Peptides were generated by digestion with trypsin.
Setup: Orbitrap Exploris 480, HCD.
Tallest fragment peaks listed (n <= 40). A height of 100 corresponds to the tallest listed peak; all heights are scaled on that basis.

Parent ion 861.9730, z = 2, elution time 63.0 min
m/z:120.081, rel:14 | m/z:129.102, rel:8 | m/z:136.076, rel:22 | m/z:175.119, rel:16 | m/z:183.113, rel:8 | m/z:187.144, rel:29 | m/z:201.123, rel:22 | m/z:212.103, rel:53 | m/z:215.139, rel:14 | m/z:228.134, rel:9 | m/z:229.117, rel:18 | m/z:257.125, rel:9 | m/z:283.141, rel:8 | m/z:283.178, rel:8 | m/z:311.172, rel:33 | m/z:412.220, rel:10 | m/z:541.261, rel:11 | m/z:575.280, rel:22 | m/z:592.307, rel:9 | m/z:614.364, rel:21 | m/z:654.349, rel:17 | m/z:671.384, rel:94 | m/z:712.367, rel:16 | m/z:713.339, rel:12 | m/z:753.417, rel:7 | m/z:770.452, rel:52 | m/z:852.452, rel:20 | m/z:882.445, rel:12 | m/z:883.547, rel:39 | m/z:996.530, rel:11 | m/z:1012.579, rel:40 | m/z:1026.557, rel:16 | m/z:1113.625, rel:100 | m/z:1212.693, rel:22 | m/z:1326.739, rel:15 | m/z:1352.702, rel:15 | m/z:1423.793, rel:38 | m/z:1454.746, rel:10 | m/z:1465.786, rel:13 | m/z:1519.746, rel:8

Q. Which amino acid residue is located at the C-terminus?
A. Arginine (R)

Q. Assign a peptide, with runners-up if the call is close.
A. EVAPNVTELVGPTLGAR [0.99]

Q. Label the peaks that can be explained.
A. y11 (1113.625), y7 (671.384), int(PN) (212.103), y8 (770.452), y10 (1012.579), y14 (1423.793), int(PNV) (311.172), int(TL-CO) (187.144), y12 (1212.693), a2 (201.123), y6 (614.364), b2 (229.117), int(PNVTEL) (654.349), y1 (175.119), y13 (1326.739), int(TL) (215.139), int(PNVTE) (541.261), int(PNVT) (412.220), b6-H2O (592.307), int(APN) (283.141)

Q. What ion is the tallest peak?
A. At m/z 1113.625: y11, corresponding to the last 11 residues (TELVGPTLGAR), charge 1+.